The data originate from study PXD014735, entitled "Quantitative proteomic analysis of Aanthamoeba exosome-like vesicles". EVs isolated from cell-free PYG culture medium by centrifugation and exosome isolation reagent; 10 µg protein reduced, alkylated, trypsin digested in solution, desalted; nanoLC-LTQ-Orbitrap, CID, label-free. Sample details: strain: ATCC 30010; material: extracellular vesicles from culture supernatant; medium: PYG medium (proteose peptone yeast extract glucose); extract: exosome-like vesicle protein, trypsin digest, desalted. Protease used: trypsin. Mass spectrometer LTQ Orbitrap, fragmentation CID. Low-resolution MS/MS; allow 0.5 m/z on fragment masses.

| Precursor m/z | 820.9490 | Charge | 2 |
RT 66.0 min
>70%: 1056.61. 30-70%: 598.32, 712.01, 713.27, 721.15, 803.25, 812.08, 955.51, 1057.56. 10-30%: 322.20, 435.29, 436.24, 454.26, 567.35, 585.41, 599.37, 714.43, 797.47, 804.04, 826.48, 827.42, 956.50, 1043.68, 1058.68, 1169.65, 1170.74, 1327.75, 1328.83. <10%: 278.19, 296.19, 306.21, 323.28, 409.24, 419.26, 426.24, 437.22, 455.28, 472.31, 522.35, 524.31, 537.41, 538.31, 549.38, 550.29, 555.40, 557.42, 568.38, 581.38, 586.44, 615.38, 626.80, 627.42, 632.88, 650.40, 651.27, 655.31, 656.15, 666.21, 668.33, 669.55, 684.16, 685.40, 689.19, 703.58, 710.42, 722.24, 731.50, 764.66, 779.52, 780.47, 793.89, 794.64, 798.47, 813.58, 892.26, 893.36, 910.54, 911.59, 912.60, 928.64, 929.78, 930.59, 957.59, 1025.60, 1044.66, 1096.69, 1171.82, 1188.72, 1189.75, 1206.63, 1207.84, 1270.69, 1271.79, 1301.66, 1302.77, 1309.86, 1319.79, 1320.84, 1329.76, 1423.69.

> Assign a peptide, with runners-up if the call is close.
LSLGTLTEIDYLFR
Estimated confidence: 99%

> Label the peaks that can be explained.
{"296.19": "b3-H2O", "322.20": "y2", "435.29": "y3", "454.26": "b5-H2O", "472.31": "b5", "557.42": "a6", "567.35": "b6-H2O", "568.38": "b6-H2O 13C", "581.38": "y4-NH3", "585.41": "b6", "586.44": "b6 13C", "598.32": "y4", "599.37": "y4 13C", "668.33": "b7-H2O", "712.01": "y12-H2O(2+)", "713.27": "y5", "714.43": "y5 13C", "721.15": "y12(2+)", "797.47": "b8-H2O", "798.47": "b8-H2O 13C", "812.08": "p-H2O(2+)", "826.48": "y6", "910.54": "b9-H2O", "928.64": "b9", "929.78": "b9 13C", "955.51": "y7", "956.50": "y7 13C", "1025.60": "b10-H2O", "1043.68": "b10", "1044.66": "b10 13C", "1056.61": "y8", "1057.56": "y8 13C", "1169.65": "y9", "1170.74": "y9 13C", "1188.72": "b11-H2O", "1189.75": "b11-H2O 13C", "1206.63": "b11", "1270.69": "y10", "1301.66": "b12-H2O", "1302.77": "b12-H2O 13C", "1319.79": "b12", "1320.84": "b12 13C", "1327.75": "y11"}